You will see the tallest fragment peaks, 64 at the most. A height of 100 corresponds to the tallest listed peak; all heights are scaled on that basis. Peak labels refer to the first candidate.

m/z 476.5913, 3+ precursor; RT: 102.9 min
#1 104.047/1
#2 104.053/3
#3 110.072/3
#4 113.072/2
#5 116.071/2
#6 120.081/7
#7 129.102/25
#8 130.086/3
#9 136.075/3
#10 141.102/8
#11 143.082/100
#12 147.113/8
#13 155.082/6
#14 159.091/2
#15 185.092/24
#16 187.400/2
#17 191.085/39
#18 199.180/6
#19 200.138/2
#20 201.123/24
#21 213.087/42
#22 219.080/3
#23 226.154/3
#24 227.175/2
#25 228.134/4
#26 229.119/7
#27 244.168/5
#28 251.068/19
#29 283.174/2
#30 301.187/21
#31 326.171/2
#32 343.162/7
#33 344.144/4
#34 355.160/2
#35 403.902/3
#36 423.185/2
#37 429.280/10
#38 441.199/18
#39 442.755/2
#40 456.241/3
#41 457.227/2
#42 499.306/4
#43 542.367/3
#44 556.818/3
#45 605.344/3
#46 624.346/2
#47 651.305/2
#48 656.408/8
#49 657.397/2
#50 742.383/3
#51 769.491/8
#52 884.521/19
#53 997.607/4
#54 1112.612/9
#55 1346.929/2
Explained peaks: y1 +K (147.113); y2 +P (244.168); y3 +G (301.187); y4 +K (429.280); y5 +L (542.367); y6 +N (656.408); y7 +L (769.491); y8 +D (884.521); y9 +L (997.607); y9++ (499.306); y10++ +D (556.818); y11++ +P (605.344); y11+++ (403.902); b2 +SM (219.080); y1-H2O (129.102); y1-NH3 (130.086); y2-H2O (226.154); a2 (191.085); internal PDL (326.171); internal DLN (343.162); internal DLD (344.144); internal PDLD (441.199); internal DLDL (457.227); immonium M (104.053)
Hits:
1. SMPDLDLNLKGPK (50%)
2. SMPDIDLNLKGPK (50%)
The sequence fits with Ile and with Leu.
Precursor neutral mass: 1426.752 Da

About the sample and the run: The sample derives from Homo sapiens. The sample: material: colon mucosa biopsy; clinical group: rheumatoid arthritis, gastrointestinal healthy; method: label-free LC-MS/MS, Q Exactive Plus, positive DDA. Frag. method: HCD.